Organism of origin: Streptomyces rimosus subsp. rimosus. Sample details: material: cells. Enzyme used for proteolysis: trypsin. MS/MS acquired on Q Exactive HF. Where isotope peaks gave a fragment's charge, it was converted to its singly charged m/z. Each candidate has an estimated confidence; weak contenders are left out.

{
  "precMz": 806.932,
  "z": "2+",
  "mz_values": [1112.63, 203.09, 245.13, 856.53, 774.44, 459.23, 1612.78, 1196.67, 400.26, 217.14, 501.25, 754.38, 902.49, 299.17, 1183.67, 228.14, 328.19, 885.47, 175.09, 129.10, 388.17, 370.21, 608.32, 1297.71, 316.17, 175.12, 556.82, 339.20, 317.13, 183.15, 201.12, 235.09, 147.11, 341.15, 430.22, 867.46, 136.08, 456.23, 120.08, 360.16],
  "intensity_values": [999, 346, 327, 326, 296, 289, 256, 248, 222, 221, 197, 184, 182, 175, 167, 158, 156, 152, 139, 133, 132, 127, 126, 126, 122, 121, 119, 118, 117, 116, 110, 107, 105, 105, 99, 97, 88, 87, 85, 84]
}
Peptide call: VTTDPDQPVATLLSR
Certainty: very likely, 90%
Elemental formula: C69H117N19O25
Calculated monoisotopic mass: 1611.8468 Da
Matched intensity: 11%
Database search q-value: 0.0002
Protein's organism: Streptomyces rimosus
Neutral mass: 1611.849 Da
Annotation: 175.12 y_1, 856.53 y_8, 1196.67 y_11, 201.12 b_2